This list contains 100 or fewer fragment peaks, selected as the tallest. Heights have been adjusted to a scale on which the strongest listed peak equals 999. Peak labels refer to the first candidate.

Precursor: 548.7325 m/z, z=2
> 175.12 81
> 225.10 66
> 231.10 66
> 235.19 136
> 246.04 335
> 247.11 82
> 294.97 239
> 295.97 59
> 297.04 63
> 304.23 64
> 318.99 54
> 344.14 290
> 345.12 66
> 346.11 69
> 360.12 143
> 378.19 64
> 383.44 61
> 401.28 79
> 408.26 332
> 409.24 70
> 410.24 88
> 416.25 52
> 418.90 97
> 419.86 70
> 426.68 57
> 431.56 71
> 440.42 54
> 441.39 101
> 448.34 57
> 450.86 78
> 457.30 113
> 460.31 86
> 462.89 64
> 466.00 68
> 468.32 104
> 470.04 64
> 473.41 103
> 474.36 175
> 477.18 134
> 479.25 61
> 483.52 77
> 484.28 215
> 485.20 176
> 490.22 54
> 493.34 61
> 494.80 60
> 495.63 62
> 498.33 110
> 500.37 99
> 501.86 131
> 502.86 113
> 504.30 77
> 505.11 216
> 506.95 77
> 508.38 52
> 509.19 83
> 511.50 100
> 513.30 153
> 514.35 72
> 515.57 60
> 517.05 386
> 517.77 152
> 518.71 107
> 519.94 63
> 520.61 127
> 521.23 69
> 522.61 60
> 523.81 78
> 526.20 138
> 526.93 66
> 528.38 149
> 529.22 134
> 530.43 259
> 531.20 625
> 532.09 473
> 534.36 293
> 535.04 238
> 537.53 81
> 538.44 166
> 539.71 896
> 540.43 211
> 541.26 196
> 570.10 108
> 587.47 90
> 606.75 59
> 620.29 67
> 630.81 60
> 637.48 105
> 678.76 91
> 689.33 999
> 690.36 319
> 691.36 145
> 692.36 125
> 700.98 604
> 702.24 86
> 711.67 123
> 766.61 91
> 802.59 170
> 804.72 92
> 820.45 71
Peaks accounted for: 175.12 -> y1 +R; 477.18 -> y3 +C[+71.0371]Q; 689.33 -> y5 +PD; 802.59 -> y6 +I; 294.97 -> b2 +M[+15.9949]M[+15.9949]; 408.26 -> b3 +I; 505.11 -> b4 +P; 620.29 -> b5 +D; 539.71 -> precursor-H2O^2; 409.24 -> b3+i; 690.36 -> y5+i
Peptide: M[+15.9949]M[+15.9949]IPDC[+71.0371]QR
Confidence in the match: 95%
Close rivals: none in contention
Bond coverage: 5 of 7; Protein's organism: Homo sapiens; Precursor neutral mass: 1095.450 Da

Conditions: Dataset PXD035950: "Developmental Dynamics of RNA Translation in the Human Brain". Taxonomy: Homo sapiens. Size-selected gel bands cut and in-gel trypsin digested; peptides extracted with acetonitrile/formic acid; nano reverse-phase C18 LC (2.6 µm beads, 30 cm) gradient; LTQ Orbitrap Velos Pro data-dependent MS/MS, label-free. Experimental condition: material: neurons. The protease here was trypsin. Fragmentation by CID; spectra measured on LTQ Orbitrap Velos. Fragment tolerance: 0.5 m/z.